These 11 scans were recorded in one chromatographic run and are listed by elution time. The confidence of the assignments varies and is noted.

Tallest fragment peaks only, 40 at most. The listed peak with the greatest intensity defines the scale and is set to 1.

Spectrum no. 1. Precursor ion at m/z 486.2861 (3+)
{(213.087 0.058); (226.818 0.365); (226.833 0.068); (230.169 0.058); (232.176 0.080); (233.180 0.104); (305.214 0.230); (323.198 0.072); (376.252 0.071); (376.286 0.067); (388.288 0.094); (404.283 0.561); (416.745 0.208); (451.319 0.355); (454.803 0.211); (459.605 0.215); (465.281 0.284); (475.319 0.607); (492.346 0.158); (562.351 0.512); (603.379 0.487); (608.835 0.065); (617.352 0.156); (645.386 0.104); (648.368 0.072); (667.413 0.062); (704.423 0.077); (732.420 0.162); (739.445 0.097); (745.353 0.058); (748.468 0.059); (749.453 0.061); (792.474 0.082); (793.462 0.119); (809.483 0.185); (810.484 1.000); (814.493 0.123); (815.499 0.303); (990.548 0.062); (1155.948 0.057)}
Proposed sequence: no confident match

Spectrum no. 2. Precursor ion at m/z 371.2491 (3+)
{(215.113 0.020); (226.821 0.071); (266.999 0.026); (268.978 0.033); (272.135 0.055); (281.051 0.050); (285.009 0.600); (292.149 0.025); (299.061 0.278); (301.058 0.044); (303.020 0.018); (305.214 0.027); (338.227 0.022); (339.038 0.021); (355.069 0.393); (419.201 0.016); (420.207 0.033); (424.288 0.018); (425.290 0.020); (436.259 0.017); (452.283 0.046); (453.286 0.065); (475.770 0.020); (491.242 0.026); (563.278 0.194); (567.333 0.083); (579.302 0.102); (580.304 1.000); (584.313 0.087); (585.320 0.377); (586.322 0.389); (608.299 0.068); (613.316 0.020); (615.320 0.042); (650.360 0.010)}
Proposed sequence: not identified

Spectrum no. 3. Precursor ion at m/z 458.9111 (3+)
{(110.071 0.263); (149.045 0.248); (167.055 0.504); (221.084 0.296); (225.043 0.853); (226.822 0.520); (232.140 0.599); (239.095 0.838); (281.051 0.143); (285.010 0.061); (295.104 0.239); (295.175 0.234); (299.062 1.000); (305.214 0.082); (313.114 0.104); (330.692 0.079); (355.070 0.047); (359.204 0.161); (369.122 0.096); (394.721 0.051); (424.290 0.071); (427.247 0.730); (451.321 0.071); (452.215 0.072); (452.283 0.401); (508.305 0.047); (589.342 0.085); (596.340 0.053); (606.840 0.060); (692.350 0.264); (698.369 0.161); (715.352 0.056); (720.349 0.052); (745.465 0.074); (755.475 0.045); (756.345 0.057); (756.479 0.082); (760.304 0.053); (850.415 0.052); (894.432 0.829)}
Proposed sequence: not identified

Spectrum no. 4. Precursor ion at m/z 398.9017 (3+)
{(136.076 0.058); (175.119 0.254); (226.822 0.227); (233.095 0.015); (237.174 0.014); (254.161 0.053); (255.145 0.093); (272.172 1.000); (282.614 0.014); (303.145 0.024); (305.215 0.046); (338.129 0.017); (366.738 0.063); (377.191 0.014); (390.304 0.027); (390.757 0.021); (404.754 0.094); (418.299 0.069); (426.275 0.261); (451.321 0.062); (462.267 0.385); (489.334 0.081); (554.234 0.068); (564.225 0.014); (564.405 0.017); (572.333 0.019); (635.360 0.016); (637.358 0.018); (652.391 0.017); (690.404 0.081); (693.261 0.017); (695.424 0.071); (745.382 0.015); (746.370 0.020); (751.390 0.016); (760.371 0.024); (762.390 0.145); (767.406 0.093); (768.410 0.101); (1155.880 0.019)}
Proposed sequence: [+304.2071]-LAYRDPR
Conf.: 95%
Backbone bonds with an ion: 5 of 6
Species: Bdellovibrio bacteriovorus
Peaks accounted for: 136.076 is imm(Y); 175.119 is y1; 254.161 is y2-H2O; 255.145 is y2-NH3; 272.172 is y2; 305.215 is cleaved tag; 390.304 is a1; 404.754 is b4 2+; 418.299 is b1; 462.267 is b5 2+; 489.334 is b2; 760.371 is y6-NH3

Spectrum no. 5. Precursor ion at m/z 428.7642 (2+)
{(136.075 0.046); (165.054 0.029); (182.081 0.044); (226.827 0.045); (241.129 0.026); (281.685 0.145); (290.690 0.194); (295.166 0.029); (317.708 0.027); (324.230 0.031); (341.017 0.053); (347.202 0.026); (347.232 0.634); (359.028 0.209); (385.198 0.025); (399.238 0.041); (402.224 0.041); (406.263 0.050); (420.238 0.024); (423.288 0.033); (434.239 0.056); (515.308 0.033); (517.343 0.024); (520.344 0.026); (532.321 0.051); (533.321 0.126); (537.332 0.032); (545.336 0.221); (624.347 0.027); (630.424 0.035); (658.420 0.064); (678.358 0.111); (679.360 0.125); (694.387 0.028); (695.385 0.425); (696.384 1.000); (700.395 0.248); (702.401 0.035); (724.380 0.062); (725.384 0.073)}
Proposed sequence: unknown

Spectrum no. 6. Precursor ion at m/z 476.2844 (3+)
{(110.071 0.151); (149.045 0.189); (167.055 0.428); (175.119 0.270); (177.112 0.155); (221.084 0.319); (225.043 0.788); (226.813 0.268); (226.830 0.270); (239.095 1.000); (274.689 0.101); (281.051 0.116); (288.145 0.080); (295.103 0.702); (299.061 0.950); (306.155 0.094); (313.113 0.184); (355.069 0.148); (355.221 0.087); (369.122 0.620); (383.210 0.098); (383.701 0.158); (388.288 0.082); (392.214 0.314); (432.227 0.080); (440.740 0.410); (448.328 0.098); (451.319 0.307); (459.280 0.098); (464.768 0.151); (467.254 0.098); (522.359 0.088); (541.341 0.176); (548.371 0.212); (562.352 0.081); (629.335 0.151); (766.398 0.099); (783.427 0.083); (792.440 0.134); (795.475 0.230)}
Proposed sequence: [+304.2071]-LGSTESPK[+304.2071]
Conf.: 60%
Peaks accounted for: 274.689 is y2 2+; 451.319 is y1; 548.371 is y2; 562.352 is b3; 792.440 is b5

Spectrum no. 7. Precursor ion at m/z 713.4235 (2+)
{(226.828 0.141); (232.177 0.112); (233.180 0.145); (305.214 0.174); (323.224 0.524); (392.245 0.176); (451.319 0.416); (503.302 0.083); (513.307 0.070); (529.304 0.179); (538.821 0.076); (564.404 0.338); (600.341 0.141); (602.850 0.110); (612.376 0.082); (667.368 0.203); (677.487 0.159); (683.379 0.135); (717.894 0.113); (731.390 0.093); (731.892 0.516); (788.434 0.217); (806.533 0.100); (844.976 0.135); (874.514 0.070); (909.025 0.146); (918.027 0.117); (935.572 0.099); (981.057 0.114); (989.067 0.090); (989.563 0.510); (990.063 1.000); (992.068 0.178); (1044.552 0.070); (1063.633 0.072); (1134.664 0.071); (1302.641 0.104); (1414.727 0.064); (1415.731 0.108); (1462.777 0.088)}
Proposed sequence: unassigned

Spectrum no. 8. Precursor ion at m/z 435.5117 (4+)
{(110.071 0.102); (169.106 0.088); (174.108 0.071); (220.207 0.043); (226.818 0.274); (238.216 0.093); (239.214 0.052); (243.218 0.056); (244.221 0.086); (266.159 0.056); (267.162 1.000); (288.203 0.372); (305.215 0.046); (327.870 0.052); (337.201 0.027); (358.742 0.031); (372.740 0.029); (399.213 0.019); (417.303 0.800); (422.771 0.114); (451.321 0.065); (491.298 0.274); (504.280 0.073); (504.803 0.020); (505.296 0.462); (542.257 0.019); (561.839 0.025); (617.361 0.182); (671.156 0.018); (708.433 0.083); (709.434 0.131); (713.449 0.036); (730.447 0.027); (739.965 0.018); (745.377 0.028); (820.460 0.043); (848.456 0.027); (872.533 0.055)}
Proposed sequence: [+304.2071]-SRPVQHILTDIR
Conf.: 90%
Backbone bonds with an ion: 6 of 11
Species: Bdellovibrio bacteriovorus
Peaks accounted for: 110.071 is imm(H); 288.203 is y2; 305.215 is cleaved tag; 337.201 is b6 3+; 372.740 is b4 2+; 504.280 is y4; 505.296 is b6 2+; 561.839 is b7 2+; 617.361 is y5; 730.447 is y6; 872.533 is b5

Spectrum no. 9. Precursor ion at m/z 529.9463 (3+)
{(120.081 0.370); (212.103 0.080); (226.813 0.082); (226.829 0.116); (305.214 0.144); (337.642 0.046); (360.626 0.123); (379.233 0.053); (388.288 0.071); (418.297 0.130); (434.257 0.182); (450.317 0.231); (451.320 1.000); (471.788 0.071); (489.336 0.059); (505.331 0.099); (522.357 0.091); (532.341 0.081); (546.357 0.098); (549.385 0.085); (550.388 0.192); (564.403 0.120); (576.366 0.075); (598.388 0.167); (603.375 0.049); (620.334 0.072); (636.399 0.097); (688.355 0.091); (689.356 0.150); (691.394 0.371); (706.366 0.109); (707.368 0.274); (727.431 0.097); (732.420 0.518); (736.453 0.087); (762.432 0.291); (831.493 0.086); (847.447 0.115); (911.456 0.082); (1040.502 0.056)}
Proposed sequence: unknown

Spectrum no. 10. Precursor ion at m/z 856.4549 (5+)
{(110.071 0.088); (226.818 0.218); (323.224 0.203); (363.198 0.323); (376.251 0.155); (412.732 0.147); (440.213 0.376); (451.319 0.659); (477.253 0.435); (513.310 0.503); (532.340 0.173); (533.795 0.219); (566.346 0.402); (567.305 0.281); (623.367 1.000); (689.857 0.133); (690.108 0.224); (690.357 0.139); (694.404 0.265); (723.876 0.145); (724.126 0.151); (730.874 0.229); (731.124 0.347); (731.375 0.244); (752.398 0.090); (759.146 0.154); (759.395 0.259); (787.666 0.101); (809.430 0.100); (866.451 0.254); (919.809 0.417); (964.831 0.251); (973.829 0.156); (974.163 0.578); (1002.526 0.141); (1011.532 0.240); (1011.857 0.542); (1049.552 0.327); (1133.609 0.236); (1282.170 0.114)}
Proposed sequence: unknown

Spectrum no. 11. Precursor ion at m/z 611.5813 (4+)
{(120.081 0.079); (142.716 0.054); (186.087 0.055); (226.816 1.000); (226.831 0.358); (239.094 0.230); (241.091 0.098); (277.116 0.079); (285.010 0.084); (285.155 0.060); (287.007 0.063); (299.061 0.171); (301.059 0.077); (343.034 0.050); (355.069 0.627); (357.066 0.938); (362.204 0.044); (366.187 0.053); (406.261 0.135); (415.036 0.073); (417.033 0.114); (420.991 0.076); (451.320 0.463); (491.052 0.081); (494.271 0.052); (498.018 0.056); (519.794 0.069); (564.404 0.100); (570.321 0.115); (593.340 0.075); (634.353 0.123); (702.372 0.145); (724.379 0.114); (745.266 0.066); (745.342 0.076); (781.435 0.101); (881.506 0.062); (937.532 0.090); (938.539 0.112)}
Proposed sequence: unidentified

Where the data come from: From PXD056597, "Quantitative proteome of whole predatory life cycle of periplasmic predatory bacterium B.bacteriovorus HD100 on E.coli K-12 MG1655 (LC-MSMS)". The sample originates from Bdellovibrio bacteriovorus HD100. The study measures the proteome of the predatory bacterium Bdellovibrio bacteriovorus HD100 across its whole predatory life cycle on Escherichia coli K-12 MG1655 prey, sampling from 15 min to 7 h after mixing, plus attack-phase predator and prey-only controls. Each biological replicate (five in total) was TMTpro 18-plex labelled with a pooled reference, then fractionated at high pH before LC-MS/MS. Conditions of this sample: strain: HD100 and K-12 MG1655; material: cell pellet; genotype: wild type; medium: Ca/HEPES buffer. Digestion enzyme: trypsin. Acquisition instrument: Orbitrap Fusion Lumos.